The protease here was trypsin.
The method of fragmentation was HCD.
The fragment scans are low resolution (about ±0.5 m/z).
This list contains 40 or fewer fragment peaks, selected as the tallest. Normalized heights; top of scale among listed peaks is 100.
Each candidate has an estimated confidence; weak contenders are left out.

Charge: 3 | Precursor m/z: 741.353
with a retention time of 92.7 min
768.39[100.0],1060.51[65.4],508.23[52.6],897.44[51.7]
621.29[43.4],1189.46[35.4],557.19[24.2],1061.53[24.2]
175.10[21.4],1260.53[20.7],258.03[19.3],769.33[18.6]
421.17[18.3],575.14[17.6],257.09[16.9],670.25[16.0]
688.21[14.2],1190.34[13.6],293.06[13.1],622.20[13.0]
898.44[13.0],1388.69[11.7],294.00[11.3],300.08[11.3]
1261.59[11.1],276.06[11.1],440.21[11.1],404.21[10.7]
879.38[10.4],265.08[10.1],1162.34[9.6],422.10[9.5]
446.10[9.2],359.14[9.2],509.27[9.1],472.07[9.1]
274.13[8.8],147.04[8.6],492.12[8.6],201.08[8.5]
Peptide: (+43.01)-ESTMTLQQAEYEFLSFVR (confidence 35%); alternatively something unlisted (confidence 65%)
Measured neutral mass: 2221.037 Da
Peaks accounted for: 175.10 y_1, 274.13 y_2, 421.17 y_3, 508.23 y_4, 621.29 y_5, 768.39 y_6, 897.44 y_7, 1060.51 y_8, 1189.46 y_9, 1260.53 y_10, 1388.69 y_11, 492.12 b_4, 1162.34 b_10, 257.09 y_2-NH3, 404.21 y_3-NH3, 879.38 y_7-H2O, 575.14 b_5-H2O, 688.21 b_6-H2O, 509.27 y_4 M+1, 622.20 y_5 M+1, 769.33 y_6 M+1, 898.44 y_7 M+1, 1061.53 y_8 M+1, 1190.34 y_9 M+1, 1261.59 y_10 M+1